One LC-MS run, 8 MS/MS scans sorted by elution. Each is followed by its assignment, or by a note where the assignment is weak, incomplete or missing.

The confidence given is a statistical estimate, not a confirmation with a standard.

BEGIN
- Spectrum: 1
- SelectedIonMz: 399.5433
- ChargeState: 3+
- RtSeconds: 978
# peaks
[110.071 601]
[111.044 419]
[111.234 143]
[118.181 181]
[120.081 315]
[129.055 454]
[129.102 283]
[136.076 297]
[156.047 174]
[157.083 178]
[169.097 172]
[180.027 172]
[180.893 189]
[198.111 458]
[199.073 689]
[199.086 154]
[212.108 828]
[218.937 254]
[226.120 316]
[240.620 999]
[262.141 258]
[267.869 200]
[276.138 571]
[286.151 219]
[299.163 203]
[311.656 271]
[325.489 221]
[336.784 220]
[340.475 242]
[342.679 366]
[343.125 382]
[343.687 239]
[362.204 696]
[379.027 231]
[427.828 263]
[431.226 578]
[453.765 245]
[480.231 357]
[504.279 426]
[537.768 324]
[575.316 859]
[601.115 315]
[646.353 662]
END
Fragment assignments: y4 (504.279), y5 +A (575.316), y6 +A (646.353), b2 +RE (286.151), b3++ +H (212.108), b4 +G (480.231), b4++ (240.620), b5++ +A (276.138), b6++ +A (311.656), imm(H) (110.071)
Candidate: REHGAAASERL - high, 99%
Mods: none
Mass error: +1.9 ppm
Share of listed intensity explained: 37%
Bond coverage: 6 of 10
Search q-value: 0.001
Protein's organism: Homo sapiens
Precursor neutral mass: 1195.608 Da
Order not fixed by the main ion series: R1-E2, S8-L11

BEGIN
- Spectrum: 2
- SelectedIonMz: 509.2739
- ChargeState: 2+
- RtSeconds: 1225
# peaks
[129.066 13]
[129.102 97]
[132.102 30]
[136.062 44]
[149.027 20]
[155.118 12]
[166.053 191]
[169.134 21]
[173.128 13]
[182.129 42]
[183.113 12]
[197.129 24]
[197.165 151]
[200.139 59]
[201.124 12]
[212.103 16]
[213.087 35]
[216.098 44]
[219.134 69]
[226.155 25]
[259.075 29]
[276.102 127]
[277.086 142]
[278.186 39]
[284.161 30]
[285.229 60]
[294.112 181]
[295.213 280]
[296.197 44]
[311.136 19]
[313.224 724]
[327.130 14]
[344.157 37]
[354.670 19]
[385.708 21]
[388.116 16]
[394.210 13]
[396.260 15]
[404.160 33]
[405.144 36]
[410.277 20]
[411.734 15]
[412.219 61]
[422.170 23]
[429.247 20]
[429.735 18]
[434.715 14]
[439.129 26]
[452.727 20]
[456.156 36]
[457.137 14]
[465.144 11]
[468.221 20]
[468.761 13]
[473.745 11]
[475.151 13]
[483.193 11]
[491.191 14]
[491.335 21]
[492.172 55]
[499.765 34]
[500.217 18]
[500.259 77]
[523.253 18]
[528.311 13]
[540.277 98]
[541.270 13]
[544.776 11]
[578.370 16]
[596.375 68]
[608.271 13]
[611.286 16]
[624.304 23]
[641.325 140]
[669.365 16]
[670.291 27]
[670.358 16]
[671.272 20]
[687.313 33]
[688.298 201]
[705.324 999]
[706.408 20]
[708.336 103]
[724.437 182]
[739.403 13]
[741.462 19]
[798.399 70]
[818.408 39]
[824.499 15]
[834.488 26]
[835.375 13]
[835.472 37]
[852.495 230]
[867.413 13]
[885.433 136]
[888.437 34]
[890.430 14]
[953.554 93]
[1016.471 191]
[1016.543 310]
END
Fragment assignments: y1 +M[Oxidation] (166.053), y2 +Q (294.112), y3 +Q (422.170), y5 +VS (608.271), y6 +P (705.324), y7 +I (818.408), b2 +KA (200.139), b3 +I (313.224), b4 +P (410.277), b6 +VS (596.375), b7 +Q (724.437), b8 +Q (852.495), y2-H2O (276.102), y2-NH3 (277.086), y3-H2O (404.160), y3-NH3 (405.144), y4-H2O (491.191), y4-NH3 (492.172), y6-CH4SO (641.325), y6-H2O (687.313), y6-NH3 (688.298), b2-H2O (182.129), b2-NH3 (183.113), b3-H2O (295.213), b3-NH3 (296.197), b4-NH3++ (197.129), b5-H2O (491.335), b6-H2O (578.370), b8-H2O (834.488), b8-NH3 (835.472), a3 (285.229), a8 (824.499), int(SQ) (216.098), int(PVS) (284.161), int(SQQ) (344.157), int(PVSQ) (412.219), int(PVSQQ) (540.277)
Candidate: KAIPVSQQM[Oxidation] - high, 99%
Mods: oxidation on M9
Mass error: +0.8 ppm
Share of listed intensity explained: 65%
Bond coverage: 6 of 8
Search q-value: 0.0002
Protein's organism: Homo sapiens
Precursor neutral mass: 1016.533 Da
Order not fixed by the main ion series: K1-A2, V5-S6

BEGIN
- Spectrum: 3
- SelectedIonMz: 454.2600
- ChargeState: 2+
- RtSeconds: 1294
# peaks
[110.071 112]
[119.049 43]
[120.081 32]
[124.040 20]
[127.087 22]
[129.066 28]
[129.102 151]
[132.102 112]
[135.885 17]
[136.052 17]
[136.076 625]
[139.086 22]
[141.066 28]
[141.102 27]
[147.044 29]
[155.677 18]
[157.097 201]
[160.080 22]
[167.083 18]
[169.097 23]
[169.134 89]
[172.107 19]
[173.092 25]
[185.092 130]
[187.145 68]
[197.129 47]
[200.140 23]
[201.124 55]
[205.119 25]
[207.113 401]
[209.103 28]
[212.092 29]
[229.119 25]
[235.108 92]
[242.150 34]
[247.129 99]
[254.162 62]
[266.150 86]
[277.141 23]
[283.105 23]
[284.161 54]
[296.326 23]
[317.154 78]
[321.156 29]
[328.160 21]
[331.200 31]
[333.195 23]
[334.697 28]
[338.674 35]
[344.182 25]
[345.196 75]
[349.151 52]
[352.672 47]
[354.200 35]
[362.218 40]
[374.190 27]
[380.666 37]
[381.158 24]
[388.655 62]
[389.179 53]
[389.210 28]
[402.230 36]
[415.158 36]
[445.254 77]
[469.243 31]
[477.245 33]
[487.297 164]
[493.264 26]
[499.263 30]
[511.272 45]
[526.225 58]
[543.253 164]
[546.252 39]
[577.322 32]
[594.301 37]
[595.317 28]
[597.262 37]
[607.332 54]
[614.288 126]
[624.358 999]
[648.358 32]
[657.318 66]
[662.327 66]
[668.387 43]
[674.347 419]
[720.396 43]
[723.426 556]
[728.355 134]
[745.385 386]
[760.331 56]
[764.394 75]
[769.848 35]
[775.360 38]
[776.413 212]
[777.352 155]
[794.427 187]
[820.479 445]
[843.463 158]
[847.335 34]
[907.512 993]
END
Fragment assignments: y1 +L (132.102), y3 +AQ (331.200), y4 +R (487.297), y5 +H (624.358), y6 +V (723.426), y6++ (362.218), y7 +P (820.479), b2 +SP (185.092), b3 +V (284.161), b5 +HR (577.322), b6 +A (648.358), b7 +Q (776.413), y2-H2O (242.150), y5-NH3 (607.332), y7-NH3++ (402.230), b2-H2O (167.083), b3-H2O (266.150), a2 (157.097), prec-H2O++ (445.254), prec (907.512), int(HRAQ) (493.264), imm(H) (110.071)
Candidate: SPVHRAQL - high, 99%
Mods: none
Mass error: +2.1 ppm
Share of listed intensity explained: 45%
Bond coverage: 7 of 7
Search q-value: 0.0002
Protein's organism: Homo sapiens
Precursor neutral mass: 906.505 Da
Order not fixed by the main ion series: none
Further peaks fit a co-eluting peptide: YAKNGQDL [z=2] - b2 (235.108), y2 (247.129), b4 (477.245), y5 (546.252), b6 (662.327), y6 (674.347), y7 (745.385), b7 (777.352)

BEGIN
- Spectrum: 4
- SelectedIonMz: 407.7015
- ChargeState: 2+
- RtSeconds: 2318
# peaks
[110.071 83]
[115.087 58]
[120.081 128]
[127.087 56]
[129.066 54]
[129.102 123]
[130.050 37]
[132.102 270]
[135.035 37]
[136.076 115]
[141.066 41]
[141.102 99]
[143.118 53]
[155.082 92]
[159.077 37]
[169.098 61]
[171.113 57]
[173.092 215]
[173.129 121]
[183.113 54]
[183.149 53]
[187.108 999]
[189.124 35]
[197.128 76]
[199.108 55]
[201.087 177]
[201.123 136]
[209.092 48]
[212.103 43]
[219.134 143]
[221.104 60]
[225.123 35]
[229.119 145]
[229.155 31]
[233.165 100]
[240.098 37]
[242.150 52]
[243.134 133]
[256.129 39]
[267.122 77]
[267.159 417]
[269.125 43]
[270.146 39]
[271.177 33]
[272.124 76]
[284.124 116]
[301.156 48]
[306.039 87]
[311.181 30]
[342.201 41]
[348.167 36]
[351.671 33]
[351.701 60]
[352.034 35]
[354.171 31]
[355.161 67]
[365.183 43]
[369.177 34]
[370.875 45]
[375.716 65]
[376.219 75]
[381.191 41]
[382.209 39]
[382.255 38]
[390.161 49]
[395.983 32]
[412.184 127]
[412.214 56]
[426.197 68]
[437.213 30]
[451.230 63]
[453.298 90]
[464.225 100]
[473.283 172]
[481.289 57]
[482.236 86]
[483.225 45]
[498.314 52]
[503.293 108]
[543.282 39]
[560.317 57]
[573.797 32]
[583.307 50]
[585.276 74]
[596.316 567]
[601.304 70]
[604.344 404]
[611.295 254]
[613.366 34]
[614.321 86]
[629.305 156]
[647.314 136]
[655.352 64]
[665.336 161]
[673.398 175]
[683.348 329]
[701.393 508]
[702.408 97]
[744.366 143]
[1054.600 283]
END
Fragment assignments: y1 +L (132.102), y5 (543.282), y6 +A (614.321), b2 +AE (201.087), b3 +A (272.124), b4 +P (369.177), b5 +G (426.197), y2-H2O (242.150), y2-NH3 (243.134), a2 (173.092)
Candidate: AEAPGEQL - medium, 65% or AEAGPAGEL - very low, 5%
The evidence is split between these peptides.
Precursor neutral mass: 813.388 Da

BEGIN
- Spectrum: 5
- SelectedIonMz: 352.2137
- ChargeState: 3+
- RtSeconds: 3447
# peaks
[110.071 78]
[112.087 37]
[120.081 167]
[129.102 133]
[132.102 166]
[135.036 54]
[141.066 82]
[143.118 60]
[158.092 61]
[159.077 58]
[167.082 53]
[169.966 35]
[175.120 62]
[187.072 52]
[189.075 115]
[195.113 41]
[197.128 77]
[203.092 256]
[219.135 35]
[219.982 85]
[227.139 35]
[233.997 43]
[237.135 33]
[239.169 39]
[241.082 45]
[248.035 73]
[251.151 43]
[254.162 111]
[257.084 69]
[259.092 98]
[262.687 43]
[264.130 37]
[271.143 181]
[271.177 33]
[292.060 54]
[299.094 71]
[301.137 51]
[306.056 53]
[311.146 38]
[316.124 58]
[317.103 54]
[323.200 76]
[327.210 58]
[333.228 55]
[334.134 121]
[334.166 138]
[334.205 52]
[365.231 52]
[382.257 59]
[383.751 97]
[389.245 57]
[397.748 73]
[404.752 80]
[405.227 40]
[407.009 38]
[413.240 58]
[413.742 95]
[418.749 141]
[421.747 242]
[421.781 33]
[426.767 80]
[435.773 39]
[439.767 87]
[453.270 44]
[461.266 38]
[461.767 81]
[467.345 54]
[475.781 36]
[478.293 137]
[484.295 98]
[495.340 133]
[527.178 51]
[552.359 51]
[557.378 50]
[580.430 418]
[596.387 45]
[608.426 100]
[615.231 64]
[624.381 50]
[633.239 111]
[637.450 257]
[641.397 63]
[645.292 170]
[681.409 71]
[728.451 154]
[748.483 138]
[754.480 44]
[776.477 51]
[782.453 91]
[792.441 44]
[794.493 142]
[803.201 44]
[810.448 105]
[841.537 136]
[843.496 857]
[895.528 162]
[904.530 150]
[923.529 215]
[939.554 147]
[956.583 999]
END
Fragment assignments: y1 +L (132.102), b2 +RP (254.162), b3 +K (382.257), b4 +L (495.340), b5 +I (608.426), b6++ +G (333.228), b7 +E (794.493), b7++ (397.748), b8 +E (923.529), b2-NH3 (237.135), b3-NH3 (365.231), b4-H2O++ (239.169), b7-H2O (776.477), a4 (467.345), a5 (580.430), imm(R-NH3) (112.087)
Candidate: RPKLIGEEL - fairly high, 90%
Mods: none
Mass error: +1.0 ppm
Share of listed intensity explained: 17%
Bond coverage: 7 of 8
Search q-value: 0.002
Protein's organism: Homo sapiens
Precursor neutral mass: 1053.619 Da
Order not fixed by the main ion series: R1-P2

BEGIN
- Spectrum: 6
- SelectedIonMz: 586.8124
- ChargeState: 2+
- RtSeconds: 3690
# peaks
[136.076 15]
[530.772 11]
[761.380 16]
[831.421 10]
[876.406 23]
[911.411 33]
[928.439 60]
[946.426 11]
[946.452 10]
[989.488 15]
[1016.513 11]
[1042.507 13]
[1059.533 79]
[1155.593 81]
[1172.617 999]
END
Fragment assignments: y8 (1016.513), b7 (928.439), b7-NH3 (911.411), prec (1172.617)
Candidate: REWQGRDLL - fairly high, 90%
Mods: none
Mass error: +0.4 ppm
Share of listed intensity explained: 80%
Bond coverage: 2 of 8
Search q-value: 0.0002
Protein's organism: Homo sapiens
Precursor neutral mass: 1171.610 Da
Order not fixed by the main ion series: E2-D7

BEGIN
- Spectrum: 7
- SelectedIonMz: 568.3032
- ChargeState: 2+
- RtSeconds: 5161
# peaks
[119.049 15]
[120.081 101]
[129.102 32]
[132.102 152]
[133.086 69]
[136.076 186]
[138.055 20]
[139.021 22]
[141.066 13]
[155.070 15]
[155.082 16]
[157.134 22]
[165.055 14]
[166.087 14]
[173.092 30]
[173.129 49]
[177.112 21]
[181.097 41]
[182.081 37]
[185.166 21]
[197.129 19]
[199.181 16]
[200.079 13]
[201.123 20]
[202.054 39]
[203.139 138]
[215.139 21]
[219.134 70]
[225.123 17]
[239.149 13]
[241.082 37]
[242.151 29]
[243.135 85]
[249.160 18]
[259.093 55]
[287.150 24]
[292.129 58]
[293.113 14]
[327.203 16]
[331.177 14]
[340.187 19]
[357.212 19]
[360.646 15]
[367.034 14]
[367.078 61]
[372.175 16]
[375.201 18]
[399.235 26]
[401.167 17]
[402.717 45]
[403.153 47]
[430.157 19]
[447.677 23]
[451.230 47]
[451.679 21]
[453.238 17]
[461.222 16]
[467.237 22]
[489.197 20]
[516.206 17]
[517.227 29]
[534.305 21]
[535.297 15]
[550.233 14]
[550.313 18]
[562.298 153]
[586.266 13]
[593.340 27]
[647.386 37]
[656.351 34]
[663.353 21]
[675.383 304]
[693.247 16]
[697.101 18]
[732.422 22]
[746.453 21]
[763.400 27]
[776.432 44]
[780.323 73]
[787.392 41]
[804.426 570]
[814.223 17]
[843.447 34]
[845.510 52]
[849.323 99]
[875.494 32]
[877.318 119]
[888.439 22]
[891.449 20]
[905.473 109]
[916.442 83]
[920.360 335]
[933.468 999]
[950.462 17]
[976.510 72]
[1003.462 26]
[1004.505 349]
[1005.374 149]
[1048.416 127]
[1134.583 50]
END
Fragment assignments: y1 +L (132.102), y2 +A (203.139), y4 +EE (461.222), b3 +REL (399.235), b4 +Y (562.298), b5 +L (675.383), b6 +E (804.426), b6++ (402.717), b7 +E (933.468), b7++ (467.237), b8 +A (1004.505), b6-NH3 (787.392), b7-NH3 (916.442), a4 (534.305), a5 (647.386), a6 (776.432), a7 (905.473), a8 (976.510), int(EL-CO) (215.139), int(EL-H2O) (225.123), int(EE-H2O) (241.082), int(EL) (243.135), int(EE) (259.093), int(LEE) (372.175), imm(Y) (136.076)
Candidate: RELYLEEAL - high, 99%
Mods: none
Mass error: -0.2 ppm
Share of listed intensity explained: 57%
Bond coverage: 6 of 8
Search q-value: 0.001
Protein's organism: Homo sapiens
Precursor neutral mass: 1134.592 Da
Order not fixed by the main ion series: R1-L3

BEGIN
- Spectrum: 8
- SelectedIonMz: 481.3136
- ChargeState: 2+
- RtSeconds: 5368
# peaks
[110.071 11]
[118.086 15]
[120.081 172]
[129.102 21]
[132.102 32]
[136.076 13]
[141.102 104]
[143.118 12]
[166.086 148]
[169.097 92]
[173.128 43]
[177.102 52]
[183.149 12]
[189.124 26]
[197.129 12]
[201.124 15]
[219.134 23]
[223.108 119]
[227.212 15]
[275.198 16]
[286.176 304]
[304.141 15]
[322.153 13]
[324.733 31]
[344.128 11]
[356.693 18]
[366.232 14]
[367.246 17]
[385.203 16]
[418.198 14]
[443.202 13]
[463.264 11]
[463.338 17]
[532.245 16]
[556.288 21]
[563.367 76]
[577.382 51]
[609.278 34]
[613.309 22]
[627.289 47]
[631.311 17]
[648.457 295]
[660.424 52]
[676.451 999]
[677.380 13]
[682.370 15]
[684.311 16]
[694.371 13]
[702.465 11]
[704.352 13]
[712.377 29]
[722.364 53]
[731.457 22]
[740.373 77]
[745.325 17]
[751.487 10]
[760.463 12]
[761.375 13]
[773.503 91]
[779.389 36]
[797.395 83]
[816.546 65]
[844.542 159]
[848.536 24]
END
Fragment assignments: y1 +V (118.086), y2 +A (189.124), y3 +P (286.176), y7 (751.487), y8 +P (848.536), b3 +LPR (367.246), b5 +LP (577.382), b6 +V (676.451), b7 +P (773.503), b8 +A (844.542), a2 (183.149), a6 (648.457), a8 (816.546), int(PA-CO) (141.102), int(PA) (169.097), int(PV) (197.129), int(PRLPV) (563.367), int(PRLPVP) (660.424)
Candidate: LPRLPVPAV - high, 99%
Mods: none
Mass error: +0.6 ppm
Share of listed intensity explained: 62%
Bond coverage: 7 of 8
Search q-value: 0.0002
Protein's organism: Homo sapiens
Precursor neutral mass: 960.613 Da
Order not fixed by the main ion series: L4-P5

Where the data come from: The sample was prepared from Homo sapiens. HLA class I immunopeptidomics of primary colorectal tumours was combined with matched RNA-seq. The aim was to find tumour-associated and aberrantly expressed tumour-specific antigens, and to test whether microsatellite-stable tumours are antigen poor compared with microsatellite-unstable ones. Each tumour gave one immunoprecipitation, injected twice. Sample details: material: primary tumor tissue (colon); clinical group: colorectal adenocarcinoma; extract: HLA class I peptides (W6/32 immunoprecipitation). Keep in mind that nobody digested this sample with a protease before measuring it. Run on Orbitrap Ascend.